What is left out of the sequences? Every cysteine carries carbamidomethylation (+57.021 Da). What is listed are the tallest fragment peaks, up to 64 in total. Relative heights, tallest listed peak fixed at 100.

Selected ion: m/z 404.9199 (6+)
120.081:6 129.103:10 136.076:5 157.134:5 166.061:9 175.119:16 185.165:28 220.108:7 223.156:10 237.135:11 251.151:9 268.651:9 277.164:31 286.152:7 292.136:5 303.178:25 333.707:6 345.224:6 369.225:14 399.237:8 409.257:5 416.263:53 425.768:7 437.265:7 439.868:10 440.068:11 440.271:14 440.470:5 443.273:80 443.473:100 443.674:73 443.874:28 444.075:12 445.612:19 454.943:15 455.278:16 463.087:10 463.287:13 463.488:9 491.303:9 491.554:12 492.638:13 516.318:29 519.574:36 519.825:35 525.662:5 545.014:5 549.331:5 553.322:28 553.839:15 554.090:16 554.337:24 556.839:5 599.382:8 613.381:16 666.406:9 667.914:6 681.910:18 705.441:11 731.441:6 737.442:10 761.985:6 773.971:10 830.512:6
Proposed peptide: LVHIERPILRIPHLAIHLQR
Probability: 0.90
PTMs: none; Formula: C112H190N36O24; Monoisotopic mass: 2423.4754 Da; Mass error: +0.2 ppm; Share of listed intensity explained: 25%; Bond coverage: 7 of 19; Residues the ladder does not order: L1-H13
Fragment assignments:
* 175.119 = y1
* 303.178 = y2
* 416.263 = y3
* 553.322 = y4
* 277.164 = y4^2
* 666.406 = y5
* 333.707 = y5^2
* 737.442 = y6
* 369.225 = y6^2
* 425.768 = y7^2
* 525.662 = b13^3
* 286.152 = y2-NH3
* 399.237 = y3-NH3
* 268.651 = y4-NH3^2
* 830.512 = y14-NH3^2
* 185.165 = a2

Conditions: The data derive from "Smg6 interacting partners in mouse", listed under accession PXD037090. The sample was obtained from Mus musculus. The sample: material: chromatoid body from testis; genotype: control (Smg6 floxed, Ngn3-Cre negative); extract: DDX4 immunoprecipitation (chromatoid body isolation). Protein cleavage by trypsin. Instrument used: LTQ Orbitrap Elite. Fragmentation used: HCD.